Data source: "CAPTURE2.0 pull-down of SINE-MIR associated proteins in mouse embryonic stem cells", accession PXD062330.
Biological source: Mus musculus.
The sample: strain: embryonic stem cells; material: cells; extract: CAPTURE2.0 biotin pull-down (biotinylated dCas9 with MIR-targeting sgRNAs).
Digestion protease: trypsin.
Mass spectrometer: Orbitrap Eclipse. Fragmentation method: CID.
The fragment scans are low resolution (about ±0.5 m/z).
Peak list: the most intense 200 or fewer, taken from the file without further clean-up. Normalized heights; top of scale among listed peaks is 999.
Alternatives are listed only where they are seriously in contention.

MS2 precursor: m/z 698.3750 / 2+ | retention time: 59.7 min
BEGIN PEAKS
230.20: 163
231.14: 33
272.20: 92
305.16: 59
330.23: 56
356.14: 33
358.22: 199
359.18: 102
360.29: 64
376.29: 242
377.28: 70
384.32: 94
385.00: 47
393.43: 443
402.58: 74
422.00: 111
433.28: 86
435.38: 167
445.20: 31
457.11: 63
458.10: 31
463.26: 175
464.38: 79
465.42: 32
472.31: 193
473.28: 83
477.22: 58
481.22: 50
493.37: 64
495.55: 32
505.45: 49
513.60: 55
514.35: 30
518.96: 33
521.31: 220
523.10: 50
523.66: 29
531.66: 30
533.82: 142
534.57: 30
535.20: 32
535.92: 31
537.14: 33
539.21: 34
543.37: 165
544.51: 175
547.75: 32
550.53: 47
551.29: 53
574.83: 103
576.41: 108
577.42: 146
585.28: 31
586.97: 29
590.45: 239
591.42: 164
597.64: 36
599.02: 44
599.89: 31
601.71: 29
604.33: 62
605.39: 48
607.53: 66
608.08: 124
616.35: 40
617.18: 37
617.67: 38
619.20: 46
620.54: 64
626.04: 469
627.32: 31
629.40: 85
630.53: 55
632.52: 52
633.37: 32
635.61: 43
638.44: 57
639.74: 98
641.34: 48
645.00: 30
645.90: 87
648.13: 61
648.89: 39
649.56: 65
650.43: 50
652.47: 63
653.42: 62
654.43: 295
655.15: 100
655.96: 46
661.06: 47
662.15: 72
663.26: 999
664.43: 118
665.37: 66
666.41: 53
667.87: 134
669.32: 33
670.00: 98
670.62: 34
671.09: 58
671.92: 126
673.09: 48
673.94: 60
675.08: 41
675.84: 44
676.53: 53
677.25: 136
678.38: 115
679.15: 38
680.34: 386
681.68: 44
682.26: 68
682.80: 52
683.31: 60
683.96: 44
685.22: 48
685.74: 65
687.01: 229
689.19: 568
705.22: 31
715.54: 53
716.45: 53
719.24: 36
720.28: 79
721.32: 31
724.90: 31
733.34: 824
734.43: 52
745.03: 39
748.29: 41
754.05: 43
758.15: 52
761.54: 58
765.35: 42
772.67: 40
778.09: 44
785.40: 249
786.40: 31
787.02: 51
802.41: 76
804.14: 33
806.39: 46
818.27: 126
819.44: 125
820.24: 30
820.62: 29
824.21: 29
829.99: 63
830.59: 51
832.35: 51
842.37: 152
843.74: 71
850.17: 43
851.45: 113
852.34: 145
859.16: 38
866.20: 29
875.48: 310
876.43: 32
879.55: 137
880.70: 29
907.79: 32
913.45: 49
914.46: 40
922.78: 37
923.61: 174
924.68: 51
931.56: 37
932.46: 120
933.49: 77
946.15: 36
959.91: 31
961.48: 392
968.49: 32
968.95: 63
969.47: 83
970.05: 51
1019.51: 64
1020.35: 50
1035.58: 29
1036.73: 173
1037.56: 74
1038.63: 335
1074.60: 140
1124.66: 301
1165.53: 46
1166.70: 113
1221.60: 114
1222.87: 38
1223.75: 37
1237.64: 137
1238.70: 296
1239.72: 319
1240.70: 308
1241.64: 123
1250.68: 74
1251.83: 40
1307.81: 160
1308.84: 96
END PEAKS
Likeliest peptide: (tmt)-QYPDVEIFR
Probability correct: 0.95
Other candidates: none close
Modifications: a TMT 6/10/11-plex tag on the N-terminus | Chemical formula: C62[13C]4H99N14[15N]O18 | Monoisotopic mass: 1394.7397 Da | Error: -3.0 ppm | Matched intensity: 25% | Protein match: Histone-lysine N-methyltransferase, H3 lysine-36 specific (Nsd1, O88491) | Taxon: Mus musculus | Neutral mass: 1394.735 Da | Residues whose order the peaks leave open: P3-D4
Peak identities: 663.26 [y5] | 733.34 [b4] | 689.19 [precursor-H2O²⁺] | 961.48 [b6] | 1038.63 [y8] | 875.48 [y7] | 590.45 [a3] | 521.31 [b2] | 358.22 [b1] | 435.38 [y3] | 1074.60 [b7] | 664.43 [y5 isotope] | 1221.60 [b8] | 493.37 [a2] | 305.16 [y2-NH3] | 330.23 [a1] | 734.43 [b4 isotope] | 832.35 [b5] | 876.43 [y7 isotope]